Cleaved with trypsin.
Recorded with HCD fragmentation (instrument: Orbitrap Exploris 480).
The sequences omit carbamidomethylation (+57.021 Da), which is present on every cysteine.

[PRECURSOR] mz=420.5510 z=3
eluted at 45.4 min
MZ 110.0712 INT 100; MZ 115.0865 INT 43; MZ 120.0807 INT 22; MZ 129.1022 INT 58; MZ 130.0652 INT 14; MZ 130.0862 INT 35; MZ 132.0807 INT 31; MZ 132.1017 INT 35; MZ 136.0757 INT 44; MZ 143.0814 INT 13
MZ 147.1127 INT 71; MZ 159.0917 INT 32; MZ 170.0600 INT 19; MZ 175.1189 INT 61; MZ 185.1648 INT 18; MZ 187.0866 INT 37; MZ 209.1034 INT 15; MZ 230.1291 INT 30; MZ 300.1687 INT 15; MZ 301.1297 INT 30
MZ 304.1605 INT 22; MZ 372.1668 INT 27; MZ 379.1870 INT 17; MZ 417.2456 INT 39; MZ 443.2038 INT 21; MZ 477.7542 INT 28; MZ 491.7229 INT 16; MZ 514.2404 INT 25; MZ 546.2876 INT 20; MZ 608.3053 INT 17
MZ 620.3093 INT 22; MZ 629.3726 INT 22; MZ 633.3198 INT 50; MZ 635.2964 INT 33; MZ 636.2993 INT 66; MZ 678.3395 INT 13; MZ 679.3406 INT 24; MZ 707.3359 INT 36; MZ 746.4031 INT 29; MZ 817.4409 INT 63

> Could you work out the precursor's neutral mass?
Mass (neutral) 1258.631 Da, computed as (m/z − 1.00728) × 3.

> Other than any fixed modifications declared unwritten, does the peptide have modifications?
None to report.

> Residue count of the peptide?
It has 11 residues.

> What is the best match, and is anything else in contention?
{"AAYHAISEIER": "firm, 99%"}

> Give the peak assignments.
110.0712 (imm. H), 115.0865 (a2+), 136.0757 (imm. Y), 143.0814 (b2+), 175.1189 (y1+), 209.1034 (internal HA), 301.1297 (internal YH), 304.1605 (y2+), 372.1668 (internal AYH), 417.2456 (y3+), 443.2038 (b4+), 477.7542 (y8++), 514.2404 (b5+), 546.2876 (y4+), 633.3198 (y5+), 746.4031 (y6+), 817.4409 (y7+)

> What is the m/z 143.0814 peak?
Peak at m/z 143.0814, assigned b2+: the first 2 residues (AA), charge 1+.

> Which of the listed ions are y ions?
y1, y2, y3, y4, y5, y6, y7 and y8.